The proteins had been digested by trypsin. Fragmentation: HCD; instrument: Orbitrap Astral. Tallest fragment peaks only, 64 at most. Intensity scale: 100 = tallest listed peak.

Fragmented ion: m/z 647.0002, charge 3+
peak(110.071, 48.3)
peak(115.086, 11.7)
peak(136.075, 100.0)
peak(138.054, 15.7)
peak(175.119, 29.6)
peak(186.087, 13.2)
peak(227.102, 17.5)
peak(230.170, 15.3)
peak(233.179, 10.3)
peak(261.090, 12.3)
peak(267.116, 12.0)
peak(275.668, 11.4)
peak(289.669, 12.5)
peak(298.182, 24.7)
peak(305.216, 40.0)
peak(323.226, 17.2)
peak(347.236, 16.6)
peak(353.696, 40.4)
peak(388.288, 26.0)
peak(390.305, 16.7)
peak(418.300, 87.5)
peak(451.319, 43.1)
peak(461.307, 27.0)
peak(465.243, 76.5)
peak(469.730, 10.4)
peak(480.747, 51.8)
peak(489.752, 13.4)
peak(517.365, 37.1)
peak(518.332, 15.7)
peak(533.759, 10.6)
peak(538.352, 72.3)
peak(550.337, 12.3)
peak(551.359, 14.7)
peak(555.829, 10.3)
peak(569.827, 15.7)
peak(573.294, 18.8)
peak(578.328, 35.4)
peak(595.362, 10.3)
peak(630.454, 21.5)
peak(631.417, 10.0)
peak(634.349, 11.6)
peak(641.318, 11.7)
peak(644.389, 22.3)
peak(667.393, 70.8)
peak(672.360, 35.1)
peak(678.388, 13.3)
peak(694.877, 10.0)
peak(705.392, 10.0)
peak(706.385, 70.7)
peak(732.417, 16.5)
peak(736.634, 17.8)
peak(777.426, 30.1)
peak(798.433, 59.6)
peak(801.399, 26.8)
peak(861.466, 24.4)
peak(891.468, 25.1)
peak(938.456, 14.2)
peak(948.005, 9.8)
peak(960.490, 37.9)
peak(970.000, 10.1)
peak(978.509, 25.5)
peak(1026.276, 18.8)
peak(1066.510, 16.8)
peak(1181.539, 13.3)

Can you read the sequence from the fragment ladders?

A neutral mass of 1937.979 Da follows from the precursor at m/z 647.0002 with charge 3+.

y series, reading in from the C-terminus, initial value water plus a proton (19.018):
y1 451.319: +432.301 = K(+304.21)
y2 538.352: +87.033 = S
y3 667.393: +129.041 = E
y4 798.433: +131.040 = M
Gap from the last y ion to MH+: 1140.55 = a gap that this step does not resolve

Starting from a proton (1.007), the b series reads from the N-terminus:
b1 465.243: +464.236 = C(+57.02) with the terminal +304.21
b2 578.328: +113.085 = L/I
b3 706.385: +128.057 = Q
b4 777.426: +71.041 = A
b5 891.468: +114.042 = N

Joining the ladders at b 891.468 and y 798.433: 250.09 = a mass that would fit S + Y

Combined: [TMTpro]-C[Carbamidomethyl]LQAN<250.09>MESK[TMTpro]. These steps give only the mass of each gap. L stands for leucine or isoleucine, which have the same mass.

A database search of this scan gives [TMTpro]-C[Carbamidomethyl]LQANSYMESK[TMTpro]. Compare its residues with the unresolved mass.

SY weighs 250.095, for the gap of 250.09.
The whole peptide comes to 1937.984 Da, against 1937.979 measured.

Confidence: 99%
Ions assigned: Y immonium 136.075, internal-AN 186.087, internal-ME 261.090, tag ion 305.216, y1 451.319, b1 465.243, y2 538.352, a2 550.337, b2 578.328, y3 667.393, a3 678.388, b3 706.385, b4 777.426, y4 798.433, b5 891.468, b6-H2O 960.490, precursor++ 970.000